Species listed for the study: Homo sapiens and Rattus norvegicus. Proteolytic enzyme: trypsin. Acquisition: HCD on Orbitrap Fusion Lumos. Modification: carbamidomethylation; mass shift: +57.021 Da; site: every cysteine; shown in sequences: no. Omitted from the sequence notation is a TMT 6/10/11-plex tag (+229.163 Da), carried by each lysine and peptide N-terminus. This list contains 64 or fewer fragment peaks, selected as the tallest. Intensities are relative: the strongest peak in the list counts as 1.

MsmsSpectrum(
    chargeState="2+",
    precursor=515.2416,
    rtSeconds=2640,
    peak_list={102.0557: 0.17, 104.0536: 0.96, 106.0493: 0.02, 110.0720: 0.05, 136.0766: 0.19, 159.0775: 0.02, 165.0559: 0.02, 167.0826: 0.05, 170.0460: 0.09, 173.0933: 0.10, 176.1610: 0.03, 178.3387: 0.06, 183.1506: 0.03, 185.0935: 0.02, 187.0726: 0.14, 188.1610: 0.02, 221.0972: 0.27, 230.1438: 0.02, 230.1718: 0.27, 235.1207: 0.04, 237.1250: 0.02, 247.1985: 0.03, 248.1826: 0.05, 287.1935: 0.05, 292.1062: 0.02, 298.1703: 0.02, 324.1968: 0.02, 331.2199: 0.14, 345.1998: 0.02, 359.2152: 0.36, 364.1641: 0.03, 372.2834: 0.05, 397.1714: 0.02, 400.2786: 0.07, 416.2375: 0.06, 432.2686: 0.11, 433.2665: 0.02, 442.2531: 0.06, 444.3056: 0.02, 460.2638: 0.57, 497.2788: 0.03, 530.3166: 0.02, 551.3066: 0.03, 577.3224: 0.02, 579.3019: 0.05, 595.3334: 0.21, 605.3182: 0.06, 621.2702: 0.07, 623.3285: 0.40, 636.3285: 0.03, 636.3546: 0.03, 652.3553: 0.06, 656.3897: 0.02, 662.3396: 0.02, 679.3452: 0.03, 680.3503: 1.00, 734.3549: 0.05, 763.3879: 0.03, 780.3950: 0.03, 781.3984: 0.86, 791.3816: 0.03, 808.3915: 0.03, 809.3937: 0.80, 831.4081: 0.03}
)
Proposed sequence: ETYGEMA
Estimated confidence: 0.90
Modifications: only the fixed ones | Chemical formula: C41[13C]4H69N8[15N]O16S | Precursor error: -0.1 ppm | Neutral mass: 1028.469 Da | Peptide ends: one end was not made by the enzyme
Interpreted peaks: 680.35: b4, 104.05: imm. M, 781.40: a5, 809.39: b5, 460.26: b2, 623.33: b3, 359.22: b1, 230.17: cleaved tag, 221.10: y2, 595.33: a3, 136.08: imm. Y, 102.06: imm. E, 187.07: GE internal, 331.22: a1, 432.27: a2, 652.36: a4, 442.25: b2-H2O, 605.32: b3-H2O, 791.38: b5-H2O, 662.34: b4-H2O, 159.08: GE-CO internal